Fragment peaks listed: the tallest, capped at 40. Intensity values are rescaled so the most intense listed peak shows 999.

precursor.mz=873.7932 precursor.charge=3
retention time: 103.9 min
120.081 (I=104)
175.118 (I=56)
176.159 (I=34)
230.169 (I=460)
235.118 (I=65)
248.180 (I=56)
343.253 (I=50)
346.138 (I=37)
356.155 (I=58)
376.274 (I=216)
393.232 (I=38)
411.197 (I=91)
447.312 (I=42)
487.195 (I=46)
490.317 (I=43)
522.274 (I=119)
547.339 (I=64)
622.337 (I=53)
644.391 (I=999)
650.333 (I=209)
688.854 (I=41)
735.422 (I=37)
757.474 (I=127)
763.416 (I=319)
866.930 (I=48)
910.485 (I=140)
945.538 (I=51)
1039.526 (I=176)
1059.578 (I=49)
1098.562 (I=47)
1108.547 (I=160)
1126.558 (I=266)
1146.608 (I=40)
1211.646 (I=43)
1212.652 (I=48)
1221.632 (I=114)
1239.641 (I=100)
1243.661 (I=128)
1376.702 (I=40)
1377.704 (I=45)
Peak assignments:
- y1, 376.274
- y2, 490.317
- y3, 547.339
- y4, 644.391
- y5, 757.474
- y7, 945.538
- y8, 1059.578
- y9, 1146.608
- y10, 1243.661
- y10^2+, 622.337
- b1, 393.232
- b2, 522.274
- b3, 650.333
- b4, 763.416
- b5, 910.485
- b6, 1039.526
- b7, 1126.558
- b8, 1239.641
- b9, 1376.702
- b9^2+, 688.854
- b7-H2O, 1108.547
- b8-H2O, 1221.632
- a4, 735.422
- a7, 1098.562
- a8, 1211.646
- int. HP, 235.118
- int. PSNG, 356.155
- int. PSNGM, 487.195
- imm F, 120.081
- cleaved tag, 230.169
- a8 isotope, 1212.652
- b9 isotope, 1377.704
Plausible peptides:
#1 [TMT6plex]-YEQLFESLHPSNGMLPGNK[TMT6plex] | confident
Chemical formula: C112[13C]8H185N27[15N]2O34S; Matched intensity: 91%; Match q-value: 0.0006; From protein: Epidermal growth factor receptor pathway substrate clone 15, isoform A (Eps-15, Q9W111); Residues: 137-155; Organism: Drosophila melanogaster; Measured neutral mass: 2618.358 Da; Order not fixed by the main ion series: G13-M14

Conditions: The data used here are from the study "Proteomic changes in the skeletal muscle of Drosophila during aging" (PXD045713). The sample was sourced from Drosophila melanogaster. Conditions of this sample: run type: fraction series; strain: w1118; material: thorax (skeletal muscle), male; mixed conditions: age 1 week and 8 weeks; fraction: 3. The protease here was trypsin. The measurements used Orbitrap Fusion as the mass spectrometer and HCD for fragmentation.